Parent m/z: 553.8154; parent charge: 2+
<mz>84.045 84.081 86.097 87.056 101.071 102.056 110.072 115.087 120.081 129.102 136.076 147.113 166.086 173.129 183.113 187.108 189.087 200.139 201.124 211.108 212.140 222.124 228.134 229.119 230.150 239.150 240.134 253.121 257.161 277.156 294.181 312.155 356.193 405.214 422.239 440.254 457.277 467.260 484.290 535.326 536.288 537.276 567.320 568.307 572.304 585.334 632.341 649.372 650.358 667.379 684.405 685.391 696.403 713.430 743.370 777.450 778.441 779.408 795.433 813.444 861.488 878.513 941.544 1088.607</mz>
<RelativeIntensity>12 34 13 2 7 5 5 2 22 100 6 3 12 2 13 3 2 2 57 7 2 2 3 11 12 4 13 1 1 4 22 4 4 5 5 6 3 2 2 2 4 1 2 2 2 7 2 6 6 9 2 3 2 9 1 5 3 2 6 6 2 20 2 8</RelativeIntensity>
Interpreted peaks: 166.09 [y1 +F], 294.18 [y2 +K], 422.24 [y3 +Q], 535.33 [y4 +L], 649.37 [y5 +N], 777.45 [y6 +K], 878.51 [y7 +T], 229.12 [b2 +EV], 572.30 [b5 +TKN], 685.39 [b6 +L], 813.44 [b7 +Q], 941.54 [b8 +K], 277.16 [y2-NH3], 405.21 [y3-NH3], 632.34 [y5-NH3], 861.49 [y7-NH3], 211.11 [b2-H2O], 312.16 [b3-H2O], 440.25 [b4-H2O], 667.38 [b6-H2O], 795.43 [b7-H2O], 102.06 [a1], 201.12 [a2], 200.14 [int(NL-CO)], 212.14 [int(TK-H2O)], 228.13 [int(NL)], 230.15 [int(TK)], 257.16 [int(QK)], 356.19 [int(NLQ)], 457.28 [int(TKNL)], 484.29 [int(KNLQ)], 84.05 [imm E-H2O], 84.08 [imm K-NH3], 86.10 [imm L/I], 87.06 [imm N], 101.07 [imm Q], 120.08 [imm F]
Likeliest peptide: EVTKNLQKF
Match confidence: 99%
Elemental formula: C50H83N13O15; Calculated mass: 1105.6132 Da; Precursor error: +2.8 ppm; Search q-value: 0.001; Species: Homo sapiens; Observed mass: 1105.616 Da; Order not shown by the fragments: E1-V2

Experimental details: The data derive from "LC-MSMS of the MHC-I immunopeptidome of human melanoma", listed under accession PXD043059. The sample was obtained from Homo sapiens. Experimental condition: extract: MHC class I immunoprecipitated peptides. No protease was added before measurement. Data acquired on orbitrap.